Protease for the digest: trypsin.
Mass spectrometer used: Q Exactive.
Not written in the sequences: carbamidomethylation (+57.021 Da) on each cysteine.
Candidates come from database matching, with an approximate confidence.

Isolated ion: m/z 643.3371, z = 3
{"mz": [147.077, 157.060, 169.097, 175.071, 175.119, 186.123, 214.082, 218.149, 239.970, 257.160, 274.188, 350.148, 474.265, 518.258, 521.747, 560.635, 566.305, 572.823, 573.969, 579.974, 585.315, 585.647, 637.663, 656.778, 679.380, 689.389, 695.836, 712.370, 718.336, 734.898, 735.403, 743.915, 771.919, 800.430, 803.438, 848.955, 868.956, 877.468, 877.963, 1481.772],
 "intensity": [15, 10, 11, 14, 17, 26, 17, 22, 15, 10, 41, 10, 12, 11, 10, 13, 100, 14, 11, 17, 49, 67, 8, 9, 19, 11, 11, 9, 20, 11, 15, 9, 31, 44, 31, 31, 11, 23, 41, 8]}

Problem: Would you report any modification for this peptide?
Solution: No, nothing to report.

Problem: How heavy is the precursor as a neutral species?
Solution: It is 1926.989 Da, since (m/z − 1.00728) × 3 gives that value.

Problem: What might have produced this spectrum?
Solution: SSGPGGQNVNKVNSKAEVR
P(correct): 0.99
Alternative assignments: n/a

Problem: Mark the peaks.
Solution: 147.077 -> a2 | 157.060 -> b2-18 | 175.071 -> b2 | 175.119 -> y1 | 214.082 -> b3-18 | 257.160 -> y2-17 | 274.188 -> y2 | 474.265 -> y4 | 566.305 -> y16(3+) | 572.823 -> y10(2+) | 585.315 -> y17(3+) | 585.647 -> y17(3+) isotope | 637.663 -> precursor-17(3+) | 679.380 -> y12(2+) | 689.389 -> y6 | 734.898 -> y13-17(2+) | 735.403 -> y13-17(2+) isotope | 771.919 -> y14(2+) | 800.430 -> y15(2+) | 803.438 -> y7 | 848.955 -> y16(2+) | 868.956 -> y17-17(2+) | 877.468 -> y17(2+) | 877.963 -> y17(2+) isotope